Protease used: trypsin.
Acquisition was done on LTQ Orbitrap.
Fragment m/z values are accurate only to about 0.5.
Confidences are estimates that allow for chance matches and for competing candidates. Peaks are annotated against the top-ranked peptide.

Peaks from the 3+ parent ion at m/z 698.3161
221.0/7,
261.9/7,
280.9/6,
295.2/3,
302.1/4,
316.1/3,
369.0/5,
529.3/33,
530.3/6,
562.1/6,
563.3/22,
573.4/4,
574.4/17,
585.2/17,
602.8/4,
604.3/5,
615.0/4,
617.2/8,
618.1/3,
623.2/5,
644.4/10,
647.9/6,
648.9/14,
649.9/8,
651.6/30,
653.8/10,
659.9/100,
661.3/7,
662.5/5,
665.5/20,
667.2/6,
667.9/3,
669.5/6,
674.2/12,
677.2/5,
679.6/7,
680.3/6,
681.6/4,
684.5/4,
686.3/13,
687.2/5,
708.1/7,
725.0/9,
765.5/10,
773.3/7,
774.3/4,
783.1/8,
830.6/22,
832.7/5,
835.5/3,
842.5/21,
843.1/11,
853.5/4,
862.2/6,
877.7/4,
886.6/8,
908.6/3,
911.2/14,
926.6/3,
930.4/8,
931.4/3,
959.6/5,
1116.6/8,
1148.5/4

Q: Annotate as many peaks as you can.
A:
529.3: y5
644.4: y6 +D
773.3: y7 +E
830.6: y8 +G
959.6: y9 +E
573.4: y10++ +W
651.6: y11++ +R
708.1: y12++ +I
765.5: y13++ +D
842.5: y15++ +PG
585.2: y16-H3PO4+++
930.4: b8-H2O
911.2: b17-H3PO4++
530.3: y5 iso1

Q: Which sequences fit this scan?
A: EIS(ph)PGDIRWEGEDPGISR, probability 99%

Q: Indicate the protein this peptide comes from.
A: Protein EMSY-LIKE 3 (EML3, F4K2F0), residues 272 to 289.